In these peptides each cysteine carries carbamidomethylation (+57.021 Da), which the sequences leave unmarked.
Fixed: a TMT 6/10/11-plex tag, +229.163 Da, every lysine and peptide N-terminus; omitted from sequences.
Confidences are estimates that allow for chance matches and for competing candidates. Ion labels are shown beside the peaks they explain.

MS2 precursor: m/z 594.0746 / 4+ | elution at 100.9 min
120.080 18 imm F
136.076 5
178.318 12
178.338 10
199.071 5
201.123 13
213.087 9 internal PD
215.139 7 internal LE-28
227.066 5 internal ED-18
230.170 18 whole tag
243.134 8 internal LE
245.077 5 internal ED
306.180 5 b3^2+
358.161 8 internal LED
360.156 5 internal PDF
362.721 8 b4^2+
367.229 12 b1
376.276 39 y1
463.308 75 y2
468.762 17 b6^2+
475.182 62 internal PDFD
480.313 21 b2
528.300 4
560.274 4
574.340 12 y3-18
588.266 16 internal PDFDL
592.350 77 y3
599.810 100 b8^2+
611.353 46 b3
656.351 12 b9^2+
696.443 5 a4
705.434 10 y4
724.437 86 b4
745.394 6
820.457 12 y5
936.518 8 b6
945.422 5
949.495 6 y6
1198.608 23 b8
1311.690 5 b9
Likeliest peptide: HLMLPDFDLLEDIESK
How sure: firm
Calculated mass: 2372.2703 Da; Error: -0.4 ppm; Intensity explained: 92%; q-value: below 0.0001; Source protein: X-ray repair cross-complementing protein 5 (XRCC5, P13010); Protein positions: 82-97; Residues the ladder does not order: P5-D6, F7-D8

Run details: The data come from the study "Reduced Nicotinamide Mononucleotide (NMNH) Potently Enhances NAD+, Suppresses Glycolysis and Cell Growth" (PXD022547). The origin of the sample is Homo sapiens. Recorded for this sample: material: cultured cells. The peptides result from digestion with trypsin. Spectra from Orbitrap Fusion Lumos, fragmentation method HCD.